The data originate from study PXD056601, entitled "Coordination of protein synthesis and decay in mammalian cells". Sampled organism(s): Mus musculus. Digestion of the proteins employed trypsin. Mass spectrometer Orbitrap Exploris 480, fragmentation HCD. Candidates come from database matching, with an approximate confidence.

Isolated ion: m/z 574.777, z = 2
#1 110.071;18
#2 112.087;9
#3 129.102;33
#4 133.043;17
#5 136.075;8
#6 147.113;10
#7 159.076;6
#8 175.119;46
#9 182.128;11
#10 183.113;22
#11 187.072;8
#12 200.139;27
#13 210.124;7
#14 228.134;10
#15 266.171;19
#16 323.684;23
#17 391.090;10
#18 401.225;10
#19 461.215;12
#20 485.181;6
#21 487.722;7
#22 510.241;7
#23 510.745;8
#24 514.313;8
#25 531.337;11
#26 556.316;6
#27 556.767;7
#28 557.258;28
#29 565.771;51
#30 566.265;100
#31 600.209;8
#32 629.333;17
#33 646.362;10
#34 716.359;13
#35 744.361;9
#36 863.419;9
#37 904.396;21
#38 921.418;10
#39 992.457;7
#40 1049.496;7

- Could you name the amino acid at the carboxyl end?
  Residue: arginine (R).

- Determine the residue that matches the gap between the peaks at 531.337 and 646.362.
  The residue mass of aspartate (D) is 115.027, which matches the gap of 115.025.

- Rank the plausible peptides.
  QVC(cam)DDISRR, confident, 99%

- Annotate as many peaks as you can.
  566.27: p-NH3++
565.77: p-H2O++
175.12: y1
200.14: a2
323.68: y5++
904.40: y7-NH3
266.17: y4++
629.33: y5-NH3
133.04: immonium C(cam)
461.22: y7++
531.34: y4
228.13: b2
401.23: y3-NH3
921.42: y7
646.36: y5
391.09: int(C(cam)DD)
744.36: y6-NH3
112.09: immonium R-NH3
510.75: y8++
600.21: b5-H2O
514.31: y4-NH3
487.72: b8++
210.12: b2-H2O
485.18: b4-H2O

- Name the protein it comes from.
  Steroid receptor RNA activator 1 (Sra1, Q80VJ2), residues 118 to 126.

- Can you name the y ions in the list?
  y1, y4, y5, y7 and y8.